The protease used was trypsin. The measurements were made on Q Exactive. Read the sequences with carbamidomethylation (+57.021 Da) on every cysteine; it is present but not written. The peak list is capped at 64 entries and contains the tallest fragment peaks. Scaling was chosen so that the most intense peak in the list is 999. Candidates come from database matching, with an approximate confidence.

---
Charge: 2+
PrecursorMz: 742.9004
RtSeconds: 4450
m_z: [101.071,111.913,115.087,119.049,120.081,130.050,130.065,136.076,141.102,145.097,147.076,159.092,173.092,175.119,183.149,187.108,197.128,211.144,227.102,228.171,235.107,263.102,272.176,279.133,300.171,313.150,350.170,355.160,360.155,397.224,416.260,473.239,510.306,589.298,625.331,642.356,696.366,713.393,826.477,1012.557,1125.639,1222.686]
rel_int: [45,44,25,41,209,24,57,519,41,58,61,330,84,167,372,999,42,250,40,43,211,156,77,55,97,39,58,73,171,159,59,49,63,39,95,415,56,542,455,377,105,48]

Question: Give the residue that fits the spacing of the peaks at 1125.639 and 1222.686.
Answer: Delta = 97.047; match: proline (P) (residue mass 97.053).

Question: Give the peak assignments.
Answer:
175.119	y1 +R
416.260	y3 +QI
642.356	y5 +PE
713.393	y6 +A
826.477	y7 +L
1012.557	y8 +W
1125.639	y9 +L
1222.686	y10 +P
263.102	b2 +DF
360.155	b3 +P
473.239	b4 +L
625.331	y5-NH3
696.366	y6-NH3
235.107	a2
183.149	int. PL-CO
211.144	int. PL
227.102	int. PE
272.176	int. LW-CO
300.171	int. LW
355.160	int. PEQ
397.224	int. PLW
510.306	int. PLWL
101.071	Q immonium
120.081	F immonium
159.092	W immonium

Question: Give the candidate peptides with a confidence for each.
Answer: {"DFPLWLAPEQIR": "very strong"}

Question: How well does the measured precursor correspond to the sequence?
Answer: Against the calculated m/z of 742.8985, the error is +2.6 ppm.

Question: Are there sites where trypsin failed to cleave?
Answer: Count: 0.

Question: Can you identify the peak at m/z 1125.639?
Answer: The identity of the m/z 1125.639 peak is y9: the last 9 residues (LWLAPEQIR), charge 1+.

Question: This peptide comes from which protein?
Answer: Threonine--tRNA ligase (thrS, Q31JY3), residues 497 to 508; it is shared, with other genes numbering 1.